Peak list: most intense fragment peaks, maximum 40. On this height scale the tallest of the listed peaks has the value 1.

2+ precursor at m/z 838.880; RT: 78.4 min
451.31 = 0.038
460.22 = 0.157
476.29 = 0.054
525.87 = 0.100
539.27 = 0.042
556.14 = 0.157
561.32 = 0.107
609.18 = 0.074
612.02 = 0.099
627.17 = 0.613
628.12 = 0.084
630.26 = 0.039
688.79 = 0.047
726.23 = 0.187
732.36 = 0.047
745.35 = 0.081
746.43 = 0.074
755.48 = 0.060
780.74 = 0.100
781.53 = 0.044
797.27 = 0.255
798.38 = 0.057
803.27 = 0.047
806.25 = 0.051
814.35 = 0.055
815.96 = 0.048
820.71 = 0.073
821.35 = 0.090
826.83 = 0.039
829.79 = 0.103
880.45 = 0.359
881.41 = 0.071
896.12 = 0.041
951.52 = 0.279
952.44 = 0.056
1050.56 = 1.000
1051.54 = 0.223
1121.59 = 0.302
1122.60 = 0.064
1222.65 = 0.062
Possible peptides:
1. [TMTpro]-SEM[Oxidation]LVAVATDGDC[Methylthio] (prob. 99%)
Modifications: a TMTpro tag on the N-terminus, oxidation on M3 and methylthio (MMTS) blocking on C13
Molecular formula: C61[13C]7H114N14[15N]2O26S3
Explained intensity: 72%
Bonds covered: 5 of 12
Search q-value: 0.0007
Protein: Netrin receptor UNC5B (UNC5B, Q8IZJ1)
Organism: Homo sapiens
Observed mass: 1675.745 Da
Interpreted peaks:
451.31 = 0.038 (n/a)
460.22 = 0.157 (n/a)
476.29 = 0.054 (n/a)
525.87 = 0.100 (n/a)
539.27 = 0.042 (n/a)
556.14 = 0.157 (y5)
561.32 = 0.107 (n/a)
609.18 = 0.074 (y6-H2O)
612.02 = 0.099 (n/a)
627.17 = 0.613 (y6)
628.12 = 0.084 (y6 M+1)
630.26 = 0.039 (n/a)
688.79 = 0.047 (n/a)
726.23 = 0.187 (y7)
732.36 = 0.047 (n/a)
745.35 = 0.081 (n/a)
746.43 = 0.074 (n/a)
755.48 = 0.060 (n/a)
780.74 = 0.100 (n/a)
781.53 = 0.044 (n/a)
797.27 = 0.255 (y8)
798.38 = 0.057 (y8 M+1)
803.27 = 0.047 (n/a)
806.25 = 0.051 (n/a)
814.35 = 0.055 (n/a)
815.96 = 0.048 (n/a)
820.71 = 0.073 (n/a)
821.35 = 0.090 (n/a)
826.83 = 0.039 (n/a)
829.79 = 0.103 (p-H2O++)
880.45 = 0.359 (b5)
881.41 = 0.071 (b5 M+1)
896.12 = 0.041 (n/a)
951.52 = 0.279 (b6)
952.44 = 0.056 (b6 M+1)
1050.56 = 1.000 (b7)
1051.54 = 0.223 (b7 M+1)
1121.59 = 0.302 (b8)
1122.60 = 0.064 (b8 M+1)
1222.65 = 0.062 (b9)

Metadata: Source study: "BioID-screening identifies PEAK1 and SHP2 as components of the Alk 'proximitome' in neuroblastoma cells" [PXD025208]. Taxon: Homo sapiens. Experimental condition: strain: neuroblastoma cell line expressing inducible ALK-BirA*; material: cells; extract: streptavidin pull-down of biotinylated proteins. Proteins were proteolysed with trypsin. Tandem mass spectra were obtained on Orbitrap Fusion Lumos by means of CID fragmentation. Fragment m/z values are accurate only to about 0.5.